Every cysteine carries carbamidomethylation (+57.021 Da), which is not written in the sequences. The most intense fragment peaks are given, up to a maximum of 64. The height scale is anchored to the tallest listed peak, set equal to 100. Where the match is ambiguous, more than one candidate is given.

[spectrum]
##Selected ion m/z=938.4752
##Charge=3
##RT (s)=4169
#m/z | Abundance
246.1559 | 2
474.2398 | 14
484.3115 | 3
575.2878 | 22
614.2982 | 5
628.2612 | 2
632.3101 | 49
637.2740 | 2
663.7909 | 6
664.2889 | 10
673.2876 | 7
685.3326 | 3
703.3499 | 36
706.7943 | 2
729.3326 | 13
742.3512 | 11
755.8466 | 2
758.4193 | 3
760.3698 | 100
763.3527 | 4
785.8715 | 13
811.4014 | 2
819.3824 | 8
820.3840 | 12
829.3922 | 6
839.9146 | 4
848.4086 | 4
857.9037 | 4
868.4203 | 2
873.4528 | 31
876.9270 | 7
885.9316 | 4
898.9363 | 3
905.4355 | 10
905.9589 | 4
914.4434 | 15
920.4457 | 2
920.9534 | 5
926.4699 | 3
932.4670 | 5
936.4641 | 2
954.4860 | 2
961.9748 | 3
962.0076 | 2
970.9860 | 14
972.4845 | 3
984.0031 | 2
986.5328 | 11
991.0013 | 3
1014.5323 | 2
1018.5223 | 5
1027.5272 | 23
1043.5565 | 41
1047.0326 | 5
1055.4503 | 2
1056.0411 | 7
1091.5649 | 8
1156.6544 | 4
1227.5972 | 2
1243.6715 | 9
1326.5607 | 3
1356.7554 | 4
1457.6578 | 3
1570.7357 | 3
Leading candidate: LSHDTDSEVAMSAIISLGLIGAGTNNAR [75%]; else LSHDTDSEVAM(ox)AAIISLGLIGAGTNNAR [20%]
Different peptides fit this precursor.
Peak labels (best match):
| m/z | ion |
|---|---|
| 760.3698 | y8 |
| 632.3101 | y6 |
| 1043.5565 | y11 |
| 703.3499 | y7 |
| 873.4528 | y9 |
| 1027.5272 | b20²⁺ |
| 575.2878 | y5 |
| 914.4434 | b18²⁺ |
| 474.2398 | y4 |
| 970.9860 | b19²⁺ |
| 785.8715 | b15²⁺ |
| 729.3326 | b14²⁺ |
| 820.3840 | b16-H2O²⁺ |
| 986.5328 | y10 |
| 742.3512 | y8-H2O |
| 905.4355 | b18-H2O²⁺ |
| 664.2889 | b13-H2O²⁺ isotope |
| 1243.6715 | y13 |
| 1091.5649 | b22²⁺ |
| 876.9270 | b17-H2O²⁺ |
| 1056.0411 | b21²⁺ |
| 663.7909 | b13-H2O²⁺ |
| 829.3922 | b16²⁺ |
| 1018.5223 | b20-H2O²⁺ |
| 932.4670 | precursor-H2O³⁺ |
| 614.2982 | y6-H2O |
| 1047.0326 | b21-H2O²⁺ |
| 1356.7554 | y14 |
| 885.9316 | b17²⁺ |
| 1156.6544 | y12 |
| 685.3326 | y7-H2O |
| 1457.6578 | b14 |
| 1570.7357 | b15 |
| 961.9748 | b19-H2O²⁺ |
| 1326.5607 | b13-H2O |
| 637.2740 | b12²⁺ |
| 246.1559 | y2 |
| 1055.4503 | b10 |
| 1227.5972 | b25²⁺ |
| 628.2612 | b12-H2O²⁺ |

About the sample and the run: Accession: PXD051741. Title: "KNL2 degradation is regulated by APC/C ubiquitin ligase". The sample was taken from Arabidopsis thaliana. Proteolysis: trypsin. The mass spectrometer was maXis.